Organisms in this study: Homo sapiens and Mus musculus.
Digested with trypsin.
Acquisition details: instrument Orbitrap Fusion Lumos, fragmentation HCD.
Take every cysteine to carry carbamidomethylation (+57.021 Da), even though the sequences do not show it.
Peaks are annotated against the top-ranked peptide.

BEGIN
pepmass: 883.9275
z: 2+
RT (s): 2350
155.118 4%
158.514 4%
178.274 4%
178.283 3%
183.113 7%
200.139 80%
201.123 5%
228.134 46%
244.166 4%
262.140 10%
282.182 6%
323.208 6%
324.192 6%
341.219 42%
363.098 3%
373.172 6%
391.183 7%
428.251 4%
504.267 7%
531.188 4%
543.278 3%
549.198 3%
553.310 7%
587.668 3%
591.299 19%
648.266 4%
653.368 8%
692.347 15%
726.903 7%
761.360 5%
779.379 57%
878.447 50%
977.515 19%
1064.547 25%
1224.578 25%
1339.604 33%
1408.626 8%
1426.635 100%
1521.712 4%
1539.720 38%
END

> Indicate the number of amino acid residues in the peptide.
It has 16 residues.

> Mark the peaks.
ion	m/z
y13	1426.635
a2	200.139
y7	779.379
y8	878.447
b2	228.134
b3	341.219
y14	1539.720
y12	1339.604
y10	1064.547
y11	1224.578
y9	977.515
y5	591.299
y6	692.347
y2	262.140
y13-H2O	1408.626
y4	504.267
int(LS-H2O)	183.113
y3	391.183
b3-NH3	324.192
b3-H2O	323.208
y3-H2O	373.172
int(LS)	201.123
b4	428.251
y14-H2O	1521.712
b5	543.278
int(SDC)	363.098

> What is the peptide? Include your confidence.
NLLSDCSVVSTSLEDK, 99%

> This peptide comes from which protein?
Kinesin-like protein KIF20A (KIF20A, O95235, Homo sapiens), residues 38 to 53.

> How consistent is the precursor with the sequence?
We calculate m/z 883.9275, so the error is 0.0 ppm.

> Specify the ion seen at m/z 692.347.
That's y6 at m/z 692.347, in other words the last 6 residues (TSLEDK), charge 1+.